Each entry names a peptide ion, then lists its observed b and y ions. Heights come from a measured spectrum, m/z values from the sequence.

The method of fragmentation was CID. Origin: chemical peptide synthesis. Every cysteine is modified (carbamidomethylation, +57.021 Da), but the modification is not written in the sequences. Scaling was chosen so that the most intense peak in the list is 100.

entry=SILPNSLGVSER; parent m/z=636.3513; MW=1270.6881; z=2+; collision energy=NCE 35
# m/z | rel. int. | annotation
201.123 | 8 | b2
304.162 | 1 | y2
314.207 | 13 | b3
374.203 | 1 | y7++
391.194 | 10 | y3
411.260 | 1 | b4
431.225 | 1 | y8++
479.751 | 100 | y9++
490.262 | 2 | y4
525.303 | 1 | b5
536.293 | 88 | y10++
547.283 | 12 | y5
612.335 | 2 | b6
660.367 | 3 | y6
725.419 | 5 | b7
747.400 | 4 | y7
782.441 | 1 | b8
861.442 | 3 | y8
881.509 | 5 | b9
958.495 | 80 | y9
968.541 | 1 | b10
1071.579 | 9 | y10
1097.584 | 1 | b11
1184.663 | 1 | y11

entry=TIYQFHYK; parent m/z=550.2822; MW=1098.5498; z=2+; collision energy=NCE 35
# m/z | rel. int. | annotation
215.139 | 15 | b2
297.655 | 1 | y4++
310.176 | 10 | y2
361.685 | 1 | y5++
378.202 | 3 | b3
443.216 | 73 | y6++
447.235 | 6 | y3
477.229 | 1 | b7++
499.758 | 7 | y7++
506.261 | 2 | b4
594.303 | 17 | y4
653.329 | 2 | b5
722.362 | 19 | y5
790.388 | 12 | b6
885.425 | 100 | y6
953.452 | 6 | b7
998.509 | 1 | y7

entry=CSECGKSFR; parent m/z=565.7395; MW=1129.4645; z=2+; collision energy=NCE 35
# m/z | rel. int. | annotation
175.119 | 27 | y1
248.070 | 16 | b2
269.161 | 5 | y4++
322.187 | 24 | y2
377.113 | 27 | b3
377.687 | 20 | y6++
405.149 | 5 | b7++
409.219 | 94 | y3
442.208 | 23 | y7++
478.684 | 15 | b8++
485.724 | 66 | y8++
537.314 | 68 | y4
594.165 | 64 | b5
594.336 | 64 | y5
722.260 | 17 | b6
754.366 | 100 | y6
809.292 | 4 | b7
883.409 | 49 | y7
956.360 | 53 | b8
970.441 | 4 | y8

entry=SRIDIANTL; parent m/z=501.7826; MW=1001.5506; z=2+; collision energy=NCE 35
# m/z | rel. int. | annotation
233.150 | 22 | y2
244.140 | 3 | b2
347.193 | 12 | y3
357.224 | 2 | b3
385.711 | 1 | b7++
418.230 | 14 | y4
436.235 | 100 | b8++
458.267 | 5 | y8++
472.251 | 4 | b4
531.314 | 3 | y5
585.336 | 29 | b5
646.341 | 1 | y6
656.373 | 22 | b6
759.425 | 5 | y7
770.416 | 38 | b7
871.463 | 24 | b8

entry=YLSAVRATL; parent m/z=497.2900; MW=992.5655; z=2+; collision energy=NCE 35
# m/z | rel. int. | annotation
233.150 | 2 | y2
277.155 | 38 | b2
280.182 | 1 | y5++
304.187 | 1 | y3
315.700 | 1 | y6++
359.216 | 2 | y7++
364.187 | 6 | b3
381.219 | 1 | b7++
415.758 | 1 | y8++
431.743 | 14 | b8++
435.224 | 2 | b4
460.288 | 10 | y4
534.292 | 4 | b5
559.356 | 12 | y5
630.393 | 8 | y6
690.393 | 3 | b6
717.425 | 100 | y7
761.430 | 3 | b7
830.509 | 2 | y8
862.478 | 5 | b8

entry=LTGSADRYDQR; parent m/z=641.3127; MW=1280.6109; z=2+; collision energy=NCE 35
# m/z | rel. int. | annotation
215.139 | 1 | b2
303.178 | 55 | y2
359.193 | 1 | b4
369.188 | 3 | y5++
418.204 | 1 | y3
462.220 | 1 | y7++
490.228 | 1 | b9++
505.736 | 1 | y8++
534.247 | 1 | y9++
545.257 | 2 | b6
554.257 | 1 | b10++
581.268 | 1 | y4
584.771 | 1 | y10++
701.358 | 1 | b7
737.369 | 4 | y5
852.396 | 1 | y6
864.421 | 1 | b8
923.433 | 1 | y7
979.448 | 100 | b9
1107.506 | 1 | b10

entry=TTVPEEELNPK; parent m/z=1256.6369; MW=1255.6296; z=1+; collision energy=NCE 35
# m/z | rel. int. | annotation
358.208 | 3 | y3
399.224 | 1 | b4
471.293 | 15 | y4
528.266 | 1 | b5
600.335 | 13 | y5
657.309 | 2 | b6
729.378 | 18 | y6
786.352 | 3 | b7
858.420 | 1 | y7
899.436 | 3 | b8
955.473 | 100 | y8
1013.479 | 12 | b9
1054.542 | 11 | y9
1110.531 | 2 | b10
1155.589 | 2 | y10

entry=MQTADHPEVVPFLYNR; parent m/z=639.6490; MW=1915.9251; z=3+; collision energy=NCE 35
# m/z | rel. int. | annotation
260.106 | 7 | b2
283.158 | 1 | y4++
289.162 | 1 | y2
342.642 | 1 | b6++
361.154 | 1 | b3
391.169 | 1 | b7++
405.219 | 56 | y6++
432.191 | 1 | b4
452.225 | 8 | y3
454.753 | 3 | y7++
455.690 | 2 | b8++
504.287 | 1 | y8++
505.224 | 12 | b9++
547.218 | 3 | b5
554.758 | 20 | b10++
565.309 | 8 | y4
568.809 | 1 | y9++
603.285 | 4 | b11++
617.335 | 12 | y10++
676.819 | 3 | b12++
684.277 | 4 | b6
712.378 | 7 | y5
733.361 | 3 | b13++
743.378 | 3 | y12++
778.896 | 13 | y13++
781.330 | 1 | b7
809.430 | 53 | y6
814.893 | 1 | b14++
829.420 | 100 | y14++
893.450 | 14 | y15++
908.499 | 2 | y7
910.372 | 1 | b8
1007.567 | 1 | y8
1009.441 | 8 | b9
1108.509 | 19 | b10
1136.610 | 1 | y9
1233.663 | 1 | y10
1352.630 | 1 | b12
1465.714 | 1 | b13